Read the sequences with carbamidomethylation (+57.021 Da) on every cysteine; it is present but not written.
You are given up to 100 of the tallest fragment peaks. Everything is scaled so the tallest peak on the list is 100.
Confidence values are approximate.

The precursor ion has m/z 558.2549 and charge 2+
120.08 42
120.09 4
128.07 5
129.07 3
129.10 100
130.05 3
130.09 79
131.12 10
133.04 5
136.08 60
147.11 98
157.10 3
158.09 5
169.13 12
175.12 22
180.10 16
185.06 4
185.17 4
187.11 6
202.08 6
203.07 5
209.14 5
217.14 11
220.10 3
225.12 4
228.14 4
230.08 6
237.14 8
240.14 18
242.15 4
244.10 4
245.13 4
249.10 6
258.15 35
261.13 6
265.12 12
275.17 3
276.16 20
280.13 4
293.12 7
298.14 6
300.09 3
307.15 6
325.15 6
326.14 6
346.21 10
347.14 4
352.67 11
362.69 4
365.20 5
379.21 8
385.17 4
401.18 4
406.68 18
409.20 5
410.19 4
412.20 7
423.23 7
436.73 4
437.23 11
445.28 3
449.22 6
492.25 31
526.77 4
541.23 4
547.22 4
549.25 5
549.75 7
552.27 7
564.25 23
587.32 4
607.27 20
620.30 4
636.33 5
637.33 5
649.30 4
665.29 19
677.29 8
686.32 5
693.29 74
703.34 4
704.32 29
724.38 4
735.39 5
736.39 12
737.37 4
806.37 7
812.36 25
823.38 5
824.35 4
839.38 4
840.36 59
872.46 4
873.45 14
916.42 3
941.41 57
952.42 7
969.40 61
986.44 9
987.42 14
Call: YERDEFEK (almost certain)
Formula: C49H70N12O18
Error: +1.9 ppm
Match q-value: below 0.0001
Precursor neutral mass: 1114.495 Da
Labelled peaks: y1 (147.11), y2 (276.16), y3 (423.23), y4 (552.27), y6^2 (412.20), b2 (293.12), b3 (449.22), b4 (564.25), b5 (693.29), b5^2 (347.14), b6 (840.36), b7 (969.40), y1-H2O (129.10), y1-NH3 (130.09), y2-H2O (258.15), y6-NH3 (806.37), b4-NH3 (547.22), a2 (265.12), a5 (665.29), a6 (812.36), a7 (941.41), precursor-H2O^2 (549.25), precursor-NH3^2 (549.75), internal ERD (401.18), immonium F (120.08), immonium Y (136.08)

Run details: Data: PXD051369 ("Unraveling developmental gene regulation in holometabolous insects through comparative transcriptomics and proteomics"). The sample was obtained from Bombyx mori. Sample conditions: material: whole animal; time: egg, freshly laid (white); stage: egg. The proteins had been digested by trypsin. Peptides were fragmented with HCD and the spectra were recorded on Orbitrap Exploris 480.